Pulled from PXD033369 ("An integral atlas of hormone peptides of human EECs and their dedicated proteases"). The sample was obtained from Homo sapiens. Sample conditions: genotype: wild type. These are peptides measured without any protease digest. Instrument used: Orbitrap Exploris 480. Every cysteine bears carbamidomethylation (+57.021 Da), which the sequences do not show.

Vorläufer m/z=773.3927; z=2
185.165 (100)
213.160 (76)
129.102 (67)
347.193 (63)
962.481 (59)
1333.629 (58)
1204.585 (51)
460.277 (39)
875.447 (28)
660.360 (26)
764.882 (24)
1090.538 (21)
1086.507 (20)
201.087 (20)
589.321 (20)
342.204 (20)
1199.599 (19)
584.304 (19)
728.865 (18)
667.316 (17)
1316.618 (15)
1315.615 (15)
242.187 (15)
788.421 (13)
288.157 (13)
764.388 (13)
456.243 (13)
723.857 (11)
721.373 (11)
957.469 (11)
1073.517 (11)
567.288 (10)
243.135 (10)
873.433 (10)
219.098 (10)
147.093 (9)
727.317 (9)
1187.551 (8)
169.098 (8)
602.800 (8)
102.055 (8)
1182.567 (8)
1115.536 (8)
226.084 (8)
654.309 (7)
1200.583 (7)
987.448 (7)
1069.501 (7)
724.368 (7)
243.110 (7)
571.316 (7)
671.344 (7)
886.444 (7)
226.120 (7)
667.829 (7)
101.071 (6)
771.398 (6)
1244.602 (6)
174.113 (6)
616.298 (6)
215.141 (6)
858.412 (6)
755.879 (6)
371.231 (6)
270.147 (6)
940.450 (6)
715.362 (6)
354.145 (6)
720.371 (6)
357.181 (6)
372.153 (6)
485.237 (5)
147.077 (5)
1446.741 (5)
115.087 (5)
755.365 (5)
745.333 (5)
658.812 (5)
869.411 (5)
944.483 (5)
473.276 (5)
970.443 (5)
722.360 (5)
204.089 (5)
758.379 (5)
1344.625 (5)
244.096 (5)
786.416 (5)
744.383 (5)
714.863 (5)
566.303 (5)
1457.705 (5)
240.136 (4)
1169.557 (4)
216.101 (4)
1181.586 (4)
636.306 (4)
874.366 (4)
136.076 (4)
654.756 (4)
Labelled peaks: 219.098 y2 +EA, 347.193 y3 +K, 460.277 y4 +L, 589.321 y5 +E, 660.360 y6 +A, 788.421 y7 +Q, 875.447 y8 +S, 962.481 y9 +S, 1090.538 y10 +Q, 1204.585 y11 +N, 602.800 y11^2+, 1333.629 y12 +E, 667.316 y12^2+, 723.857 y13^2+ +L, 213.160 b2 +VL, 342.204 b3 +E, 456.243 b4 +N, 584.304 b5 +Q, 671.344 b6 +S, 758.379 b7 +S, 957.469 b9 +QA, 1086.507 b10 +E, 1199.599 b11 +L, 728.865 b13^2+ +KE, 201.087 y2-18, 571.316 y5-18, 771.398 y7-17, 858.412 y8-17, 944.483 y9-18, 1073.517 y10-17, 1187.551 y11-17, 1315.615 y12-18, 1316.618 y12-17, 658.812 y12-17^2+, 714.863 y13-18^2+, 566.303 b5-18, 654.309 b6-17, 869.411 b8-17, 940.450 b9-17, 1181.586 b11-18, 1182.567 b11-17, 185.165 a2, 764.388 prec-18^2+, 764.882 prec-17^2+, 215.141 internal LE-28, 216.101 internal QS, 226.084 internal EN-18, 242.187 internal LK, 243.110 internal NQ, 243.135 internal LE, 244.096 internal EN, 371.231 internal ELK, 372.153 internal ENQ, 485.237 internal LENQ, 101.071 Q immonium, 102.055 E immonium, 715.362 y13-18^2+ isotope
Sequence: VLENQSSQAELKEA (very high)
Modified residues: none
Elemental formula: C64H108N18O26
Calculated monoisotopic mass: 1544.7682 Da
Matched intensity: 75%
Backbone bonds with an ion: 13 of 13
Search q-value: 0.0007
Taxon: Homo sapiens
Neutral mass: 1544.771 Da
Residues whose order the peaks leave open: none